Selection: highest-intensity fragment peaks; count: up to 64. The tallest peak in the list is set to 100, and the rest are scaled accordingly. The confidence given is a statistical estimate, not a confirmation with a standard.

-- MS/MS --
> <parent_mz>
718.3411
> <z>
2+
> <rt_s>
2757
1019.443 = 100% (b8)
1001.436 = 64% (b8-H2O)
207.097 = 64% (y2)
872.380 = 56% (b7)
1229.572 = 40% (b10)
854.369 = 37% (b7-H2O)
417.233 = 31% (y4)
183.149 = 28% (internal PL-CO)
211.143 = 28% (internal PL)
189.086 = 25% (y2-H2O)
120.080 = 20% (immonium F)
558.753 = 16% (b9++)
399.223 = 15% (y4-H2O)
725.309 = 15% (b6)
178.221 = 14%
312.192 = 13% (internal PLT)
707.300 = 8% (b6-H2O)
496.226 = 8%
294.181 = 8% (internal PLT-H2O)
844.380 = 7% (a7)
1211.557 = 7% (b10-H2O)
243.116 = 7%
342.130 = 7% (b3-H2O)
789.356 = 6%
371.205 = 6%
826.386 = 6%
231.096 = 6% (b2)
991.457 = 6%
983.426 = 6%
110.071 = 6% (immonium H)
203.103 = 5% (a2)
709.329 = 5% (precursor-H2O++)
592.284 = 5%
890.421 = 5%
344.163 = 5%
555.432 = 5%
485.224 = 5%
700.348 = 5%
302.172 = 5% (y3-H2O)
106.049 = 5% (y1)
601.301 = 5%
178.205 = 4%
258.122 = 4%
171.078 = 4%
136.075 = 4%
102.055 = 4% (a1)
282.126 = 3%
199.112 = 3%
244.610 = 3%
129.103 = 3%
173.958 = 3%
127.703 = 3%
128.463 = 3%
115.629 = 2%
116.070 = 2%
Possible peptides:
- ETEVEHFFPLTS - 99%
PTMs: none | Chemical formula: C66H94N14O22 | Monoisotopic mass: 1434.6667 Da | Mass error: +0.7 ppm | Share of listed intensity explained: 82% | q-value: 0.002 | Precursor neutral mass: 1434.668 Da | Peptide ends: one end was not made by the enzyme | Residues the ladder does not order: E1-T2, E3-H6

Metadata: Experimental condition: run type: standard; material: synthetic tryptic peptide pool. The fragmentation method was HCD, and the measurements were made on Orbitrap Fusion ETD. The sample consists of synthetic peptides.